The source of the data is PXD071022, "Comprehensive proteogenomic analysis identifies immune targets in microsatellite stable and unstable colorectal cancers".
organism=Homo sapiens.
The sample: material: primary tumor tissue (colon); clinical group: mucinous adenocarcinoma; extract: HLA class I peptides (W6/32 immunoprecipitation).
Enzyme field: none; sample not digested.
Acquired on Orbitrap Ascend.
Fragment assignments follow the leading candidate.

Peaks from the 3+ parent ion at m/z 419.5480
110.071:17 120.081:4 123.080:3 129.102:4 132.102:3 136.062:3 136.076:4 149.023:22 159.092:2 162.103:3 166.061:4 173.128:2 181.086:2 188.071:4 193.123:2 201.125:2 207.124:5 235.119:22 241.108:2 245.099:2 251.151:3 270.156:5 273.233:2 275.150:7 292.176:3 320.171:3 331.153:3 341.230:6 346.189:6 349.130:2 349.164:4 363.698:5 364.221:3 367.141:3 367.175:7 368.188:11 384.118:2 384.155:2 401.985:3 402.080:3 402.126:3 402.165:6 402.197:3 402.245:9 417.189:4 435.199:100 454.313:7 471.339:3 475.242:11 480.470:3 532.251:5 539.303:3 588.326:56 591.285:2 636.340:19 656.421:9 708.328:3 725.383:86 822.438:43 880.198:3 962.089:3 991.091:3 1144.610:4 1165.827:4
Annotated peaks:
475.242: y3 +NRW
588.326: y4 +L
725.383: y5 +H
822.438: y6 +P
320.171: b2 +RY
435.199: b3 +D
532.251: b4 +P
417.189: b3-18
292.176: a2
207.124: internal-PH-28
235.119: internal-PH
251.151: internal-HL
110.071: immonium H
136.076: immonium Y
159.092: immonium W
Ranking:
* RYDPHLNRW (99%)
Monoisotopic mass: 1255.6210 Da; Intensity explained: 62%; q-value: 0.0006; Protein: Kelch-like protein 26 (KLHL26, Q53HC5); Position in protein: 385-393; Organism: Homo sapiens; Observed mass: 1255.622 Da; Order not shown by the fragments: R1-Y2, N7-W9